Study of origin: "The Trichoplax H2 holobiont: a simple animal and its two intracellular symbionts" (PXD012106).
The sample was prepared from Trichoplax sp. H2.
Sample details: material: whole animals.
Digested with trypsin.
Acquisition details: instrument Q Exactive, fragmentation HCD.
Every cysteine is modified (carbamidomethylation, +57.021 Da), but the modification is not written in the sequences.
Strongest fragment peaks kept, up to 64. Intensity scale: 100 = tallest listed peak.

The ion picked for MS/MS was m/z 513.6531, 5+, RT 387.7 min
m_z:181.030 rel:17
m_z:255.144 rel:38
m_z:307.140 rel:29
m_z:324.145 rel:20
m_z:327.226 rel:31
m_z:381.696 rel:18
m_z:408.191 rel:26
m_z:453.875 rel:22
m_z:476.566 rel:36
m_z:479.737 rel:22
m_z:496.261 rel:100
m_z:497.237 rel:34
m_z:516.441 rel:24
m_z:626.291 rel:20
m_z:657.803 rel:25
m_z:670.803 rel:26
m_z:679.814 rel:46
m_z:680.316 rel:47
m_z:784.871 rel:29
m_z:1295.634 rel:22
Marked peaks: y(2) at 307.140, y(3) at 408.191, y(5) at 626.291, b(2) at 324.145, b(11)^2 at 679.814, b(13)^2 at 784.871, b(11)-18^2 at 670.803, b(11)^2 iso1 at 680.316
Candidate: HWHADIRPEDTPLEAGLAFTCK
P(correct): 90%
Lower-ranked matches: none
Precursor error: +0.5 ppm; Share of listed intensity explained: 38%; Protein: Sarcosine dehydrogenase, mitochondrial (TRIADDRAFT_53512, B3RPF1); Residues: 843-864; Precursor neutral mass: 2563.229 Da; Order not shown by the fragments: H1-W2, H3-T11, P12-L13, E14-L17, A18-F19, C21-K22